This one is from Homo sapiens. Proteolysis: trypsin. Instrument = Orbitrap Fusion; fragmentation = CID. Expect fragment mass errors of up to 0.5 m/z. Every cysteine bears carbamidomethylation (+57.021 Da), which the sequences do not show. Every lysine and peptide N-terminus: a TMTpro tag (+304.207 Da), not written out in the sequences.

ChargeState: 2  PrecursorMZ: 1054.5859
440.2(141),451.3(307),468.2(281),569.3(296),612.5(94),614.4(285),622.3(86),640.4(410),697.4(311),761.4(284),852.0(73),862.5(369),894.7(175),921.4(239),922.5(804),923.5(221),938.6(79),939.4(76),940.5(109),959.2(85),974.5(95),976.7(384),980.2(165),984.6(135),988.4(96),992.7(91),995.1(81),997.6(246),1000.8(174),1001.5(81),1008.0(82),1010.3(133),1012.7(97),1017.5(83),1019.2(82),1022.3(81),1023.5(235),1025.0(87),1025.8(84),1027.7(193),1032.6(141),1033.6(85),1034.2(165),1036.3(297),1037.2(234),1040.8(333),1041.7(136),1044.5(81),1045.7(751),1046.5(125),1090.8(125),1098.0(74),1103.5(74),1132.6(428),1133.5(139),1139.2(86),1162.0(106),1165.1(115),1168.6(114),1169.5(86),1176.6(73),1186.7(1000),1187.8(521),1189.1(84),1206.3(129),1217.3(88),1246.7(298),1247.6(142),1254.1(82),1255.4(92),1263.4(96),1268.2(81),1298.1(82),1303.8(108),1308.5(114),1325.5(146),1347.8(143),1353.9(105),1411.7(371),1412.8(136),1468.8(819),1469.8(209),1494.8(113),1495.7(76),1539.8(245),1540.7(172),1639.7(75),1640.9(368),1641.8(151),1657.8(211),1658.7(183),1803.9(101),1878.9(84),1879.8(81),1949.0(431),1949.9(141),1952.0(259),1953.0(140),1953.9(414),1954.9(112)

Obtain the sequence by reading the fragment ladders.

Precursor m/z 1054.5859 at 2+ works out to 2107.157 Da neutral mass.

y ions: C-terminus first, starting mass water plus a proton (19.018):
y1 451.3: +432.3 = K(+304.21)
y2 614.4: +163.1 = Y
y3 761.4: +147.0 = F
y4 862.5: +101.1 = T
y5 976.7: +114.2 = N
y7 1186.7: +210.0 = a gap consistent with L/I + P
y9 1411.7: +225.0 = a gap consistent with P + Q
y10 1468.8: +57.1 = G
y11 1539.8: +71.0 = A
y12 1640.9: +101.1 = T
Delta (MH+ - last y): 467.3 = Y with the terminal +304.21

Series: b; read from: N-terminus; start: a proton (1.007):
b1 468.2: +467.2 = Y with the terminal +304.21
b2 569.3: +101.1 = T
b3 640.4: +71.1 = A
b4 697.4: +57.0 = G
b6 922.5: +225.1 = a gap consistent with P + Q
b8 1132.6: +210.1 = a gap consistent with L/I + P
b9 1246.7: +114.1 = N
b10 1347.8: +101.1 = T
b11 1494.8: +147.0 = F
b12 1657.8: +163.0 = Y
Step from the last b ion to MH+ less water: 432.4 = K(+304.21)

From these steps alone: YTAG[225.1 Da][210.1 Da]NTFYK.

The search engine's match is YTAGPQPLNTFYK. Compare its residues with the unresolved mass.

225.1: PQ, 225.111 by calculation
210.1: PL, 210.137 by calculation
Peptide mass: 2107.160 Da (calculated).

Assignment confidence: near certain
Labelled peaks: 451.3 is y1 | 614.4 is y2 | 761.4 is y3 | 862.5 is y4 | 976.7 is y5 | 1186.7 is y7 | 1411.7 is y9 | 1468.8 is y10 | 1539.8 is y11 | 1640.9 is y12 | 468.2 is b1 | 569.3 is b2 | 640.4 is b3 | 697.4 is b4 | 922.5 is b6 | 1132.6 is b8 | 1246.7 is b9 | 1347.8 is b10 | 1494.8 is b11 | 1657.8 is b12 | 1168.6 is y7-H2O | 622.3 is b3-H2O | 1001.5 is b7-H2O | 1639.7 is b12-H2O | 440.2 is a1 | 1045.7 is prec-H2O 2+ | 923.5 is b6 13C | 1133.5 is b8 13C | 1169.5 is y7-H2O 13C | 1187.8 is y7 13C | 1247.6 is b9 13C | 1412.8 is y9 13C | 1469.8 is y10 13C | 1495.7 is b11 13C | 1540.7 is y11 13C | 1641.8 is y12 13C | 1658.7 is b12 13C